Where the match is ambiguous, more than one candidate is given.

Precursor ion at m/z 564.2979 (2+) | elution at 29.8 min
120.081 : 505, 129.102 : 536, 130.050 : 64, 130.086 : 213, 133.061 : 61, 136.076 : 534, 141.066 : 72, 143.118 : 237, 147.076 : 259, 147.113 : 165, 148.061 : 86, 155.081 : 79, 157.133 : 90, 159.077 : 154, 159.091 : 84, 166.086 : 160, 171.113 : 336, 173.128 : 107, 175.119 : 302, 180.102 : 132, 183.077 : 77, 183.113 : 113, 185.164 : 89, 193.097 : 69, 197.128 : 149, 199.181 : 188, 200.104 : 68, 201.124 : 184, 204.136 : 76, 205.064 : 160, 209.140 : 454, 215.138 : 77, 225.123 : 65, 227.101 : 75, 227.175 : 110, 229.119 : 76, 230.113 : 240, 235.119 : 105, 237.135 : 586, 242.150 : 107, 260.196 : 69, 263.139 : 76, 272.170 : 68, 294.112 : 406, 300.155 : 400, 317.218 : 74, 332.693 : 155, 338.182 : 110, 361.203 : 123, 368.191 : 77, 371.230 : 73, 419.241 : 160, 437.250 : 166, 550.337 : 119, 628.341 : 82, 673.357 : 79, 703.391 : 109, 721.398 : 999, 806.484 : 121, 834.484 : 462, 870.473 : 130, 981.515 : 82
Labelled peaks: y2 at 147.076, y3 at 294.112, b2 at 237.135, b3 at 338.182, b4 at 437.250, b5 at 550.337, b7^2 at 332.693, b8 at 721.398, b8^2 at 361.203, b9 at 834.484, b10 at 981.515, y3-64 at 230.113, b4-18 at 419.241, b8-18 at 703.391, a2 at 209.140, a9 at 806.484, int TVIG at 371.230
Sequence: HVTVIGGGLM(ox)GA
Certainty: very strong, 99%
Modifications: oxidation on M10
Formula: C48H82N14O15S
Theoretical neutral mass: 1126.5805 Da
Error: +0.7 ppm
Matched intensity: 41%
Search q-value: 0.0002
Protein's organism: Mus musculus
Termini: one end was not made by the enzyme
Order taken from the database: H1-V2, G11-A12

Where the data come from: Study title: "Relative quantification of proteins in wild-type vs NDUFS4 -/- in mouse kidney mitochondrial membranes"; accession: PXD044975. Organism(s): Mus musculus. Sample details: material: kidney mitochondrial membranes; genotype: wild type; health: healthy; time: age 4-5 weeks. Protease: trypsin. How were the spectra acquired? On Q Exactive HF, using HCD.